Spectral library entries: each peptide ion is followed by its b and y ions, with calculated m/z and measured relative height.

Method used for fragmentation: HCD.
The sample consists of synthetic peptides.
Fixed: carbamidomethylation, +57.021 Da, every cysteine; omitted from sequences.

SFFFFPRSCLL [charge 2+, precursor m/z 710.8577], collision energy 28
132.10 [4] "y1+"
235.11 [59] "b2+"
245.19 [6] "y2+"
382.18 [42] "b3+"
446.74 [3] "y7++"
520.27 [1] "y8++"
529.24 [8] "b4+"
593.81 [1] "y9++"
648.35 [6] "y5+"
676.31 [2] "b5+"
745.40 [100] "y6+"
892.47 [72] "y7+"
929.47 [2] "b7+"
1039.54 [65] "y8+"
1176.53 [6] "b9+"
1186.61 [38] "y9+"
1289.61 [2] "b10+"

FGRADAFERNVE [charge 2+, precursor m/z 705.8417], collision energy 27
148.06 [8] "y1+"
205.10 [4] "b2+"
247.13 [7] "y2+"
361.20 [26] "b3+"
432.24 [8] "b4+"
517.27 [35] "y4+"
525.76 [41] "b9++"
547.26 [100] "b5+"
582.78 [42] "b10++"
603.80 [6] "y10++"
632.31 [63] "y11++"
632.32 [63] "b11++"
646.32 [8] "y5+"
793.38 [9] "y6+"
864.42 [69] "y7+"
894.41 [19] "b8+"
979.45 [8] "y8+"
1050.49 [20] "y9+"

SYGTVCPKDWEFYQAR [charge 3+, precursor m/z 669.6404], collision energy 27
175.12 [3] "y1+"
246.16 [2] "y2+"
251.10 [17] "b2+"
269.14 [1] "y4++"
308.12 [5] "b3+"
342.68 [1] "y5++"
374.21 [4] "y3+"
409.17 [3] "b4+"
508.24 [1] "b5+"
537.28 [9] "y4+"
621.80 [4] "y9++"
670.33 [23] "y10++"
684.35 [13] "y5+"
750.34 [24] "y11++"
799.87 [11] "y12++"
813.39 [6] "y6+"
850.40 [10] "y13++"
878.91 [100] "y14++"
960.44 [3] "y15++"
999.47 [5] "y7+"
1008.45 [1] "b9+"
1114.50 [7] "y8+"
1194.52 [1] "b10+"
1242.59 [1] "y9+"
1323.57 [1] "b11+"
1339.64 [10] "y10+"
1499.67 [1] "y11+"

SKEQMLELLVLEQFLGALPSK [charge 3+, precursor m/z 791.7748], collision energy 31
147.11 [23] "y1+"
216.13 [10] "b2+"
234.14 [19] "y2+"
331.20 [100] "y3+"
444.28 [24] "y4+"
473.24 [5] "b4+"
480.25 [13] "b8++"
515.32 [8] "y5+"
536.79 [9] "b9++"
572.34 [39] "y6+"
586.32 [15] "b10++"
642.87 [5] "b11++"
651.38 [8] "y12++"
685.42 [25] "y7+"
717.36 [5] "b6+"
771.42 [4] "b13++"
832.49 [20] "y8+"
844.95 [5] "b14++"
846.40 [16] "b7+"
901.49 [4] "b15++"
959.49 [25] "b8+"
960.55 [21] "y9+"
1072.57 [27] "b9+"
1089.59 [15] "y10+"
1171.64 [27] "b10+"
1202.68 [9] "y11+"
1284.72 [4] "b11+"
1301.75 [5] "y12+"

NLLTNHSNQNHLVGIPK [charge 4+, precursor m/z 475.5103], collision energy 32
147.11 [18] "y1+"
228.13 [16] "b2+"
244.17 [100] "y2+"
341.22 [4] "b3+"
357.25 [2] "y3+"
382.24 [5] "y7++"
414.27 [11] "y4+"
439.27 [2] "y8++"
448.58 [7] "y12+++"
486.59 [9] "y13+++"
503.30 [2] "y9++"
513.34 [21] "y5+"
514.93 [9] "b14+++"
520.27 [30] "y14+++"
552.63 [6] "b15+++"
557.97 [27] "y15+++"
560.32 [2] "y10++"
595.66 [3] "y16+++"
603.83 [12] "y11++"
626.42 [10] "y6+"
672.36 [9] "y12++"
693.37 [1] "b6+"
729.38 [5] "y13++"
763.48 [3] "y7+"
779.91 [4] "y14++"
780.40 [3] "b7+"
877.53 [1] "y8+"
1119.63 [1] "y10+"

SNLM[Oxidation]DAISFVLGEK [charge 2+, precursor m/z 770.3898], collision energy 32
147.11 [11] "y1+"
202.08 [100] "b2+"
276.16 [5] "y2+"
315.17 [40] "b3+"
333.18 [46] "y3+"
446.26 [50] "y4+"
462.20 [8] "b4+"
545.33 [20] "y5+"
577.23 [4] "b5+"
648.27 [9] "b6+"
669.85 [4] "y12++"
692.40 [20] "y6+"
761.35 [2] "b7+"
779.43 [84] "y7+"
848.38 [1] "b8+"
892.51 [50] "y8+"
963.55 [28] "y9+"
995.45 [1] "b9+"
1078.58 [62] "y10+"
1207.60 [2] "b11+"
1225.61 [25] "y11+"
1338.70 [3] "y12+"

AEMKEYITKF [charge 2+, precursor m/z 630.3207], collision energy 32
166.09 [100] "y1+"
201.09 [92] "b2+"
294.18 [98] "y2+"
332.13 [13] "b3+"
395.23 [41] "y3+"
460.22 [10] "b4+"
464.76 [15] "y7++"
483.73 [5] "b8++"
508.31 [9] "y4+"
530.28 [45] "y8++"
589.27 [53] "b5+"
671.38 [24] "y5+"
752.33 [76] "b6+"
800.42 [39] "y6+"
865.41 [52] "b7+"
928.51 [44] "y7+"
966.46 [44] "b8+"
1059.55 [38] "y8+"
1094.56 [5] "b9+"

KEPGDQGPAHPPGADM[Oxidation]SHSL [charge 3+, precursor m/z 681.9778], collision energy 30
110.07 [13] "immonium H"
132.10 [1] "y1+"
219.13 [6] "y2+"
258.14 [12] "b2+"
356.19 [5] "y3+"
443.22 [1] "y4+"
465.70 [5] "y9++"
509.24 [19] "b10++"
514.23 [81] "y10++"
527.25 [6] "b5+"
557.77 [4] "b11++"
582.76 [3] "y11++"
590.26 [15] "y5+"
655.30 [1] "b6+"
666.80 [4] "y13++"
695.31 [10] "y14++"
705.29 [1] "y6+"
712.33 [1] "b7+"
727.84 [4] "b15++"
759.34 [8] "y15++"
801.35 [2] "b16++"
816.86 [3] "y16++"
833.35 [3] "y8+"
844.87 [4] "b17++"
845.37 [11] "y17++"
880.42 [9] "b9+"
893.89 [100] "y18++"
913.40 [3] "b18++"
930.40 [13] "y9+"
958.42 [7] "y19++"
1017.47 [29] "b10+"
1027.45 [26] "y10+"

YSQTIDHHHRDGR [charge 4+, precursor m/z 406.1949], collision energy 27
175.12 [8] "y1+"
232.14 [24] "y2+"
251.10 [6] "b2+"
252.14 [7] "y4++"
305.49 [32] "y7+++"
320.67 [7] "y5++"
389.20 [33] "y6++"
415.21 [11] "y10+++"
457.73 [64] "y7++"
486.90 [72] "y12+++"
515.24 [56] "y8++"
571.78 [36] "y9++"
622.31 [100] "y10++"

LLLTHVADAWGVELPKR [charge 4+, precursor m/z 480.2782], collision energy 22
227.18 [16] "b2+"
257.18 [1] "y4++"
371.23 [1] "y6++"
399.75 [3] "y7++"
400.27 [3] "y3+"
447.58 [1] "y12+++"
492.78 [2] "y8++"
493.27 [7] "y13+++"
513.35 [1] "y4+"
526.95 [11] "y14+++"
528.30 [2] "y9++"
564.65 [100] "y15+++"
585.82 [4] "y10++"
602.34 [29] "y16+++"
621.34 [6] "y11++"
642.39 [3] "y5+"
670.87 [4] "y12++"
739.40 [2] "y13++"
798.48 [1] "y7+"

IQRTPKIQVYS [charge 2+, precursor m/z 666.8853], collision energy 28
242.15 [19] "b2+"
269.11 [11] "y2+"
362.73 [3] "b6++"
368.18 [4] "y3+"
398.25 [10] "b3+"
419.27 [3] "b7++"
483.30 [27] "b8++"
496.24 [9] "y4+"
499.30 [17] "b4+"
532.83 [100] "b9++"
546.31 [1] "y9++"
596.35 [1] "b5+"
609.32 [2] "y5+"
610.34 [3] "y10++"
614.36 [81] "b10++"
724.45 [15] "b6+"
834.47 [4] "y7+"
837.53 [20] "b7+"
935.52 [3] "y8+"
965.59 [14] "b8+"
1064.66 [5] "b9+"
1091.62 [3] "y9+"

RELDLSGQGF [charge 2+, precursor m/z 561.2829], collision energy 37
166.09 [77] "y1+"
223.11 [49] "y2+"
286.15 [4] "b2+"
351.17 [2] "y3+"
357.69 [3] "b6++"
386.20 [2] "b7++"
399.24 [6] "b3+"
478.74 [4] "b9++"
514.26 [100] "b4+"
627.35 [43] "b5+"
714.38 [49] "b6+"
771.40 [39] "b7+"
899.46 [39] "b8+"
956.48 [20] "b9+"

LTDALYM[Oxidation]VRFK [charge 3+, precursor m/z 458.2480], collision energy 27
147.11 [7] "y1+"
215.14 [30] "b2+"
294.18 [4] "y2+"
330.17 [1] "b3+"
401.20 [6] "b4+"
430.23 [17] "y6++"
450.28 [7] "y3+"
486.77 [23] "y7++"
514.29 [2] "b5+"
522.29 [32] "y8++"
549.35 [10] "y4+"
579.80 [100] "y9++"
630.33 [87] "y10++"
696.39 [15] "y5+"
859.45 [30] "y6+"
972.53 [6] "y7+"
1043.57 [3] "y8+"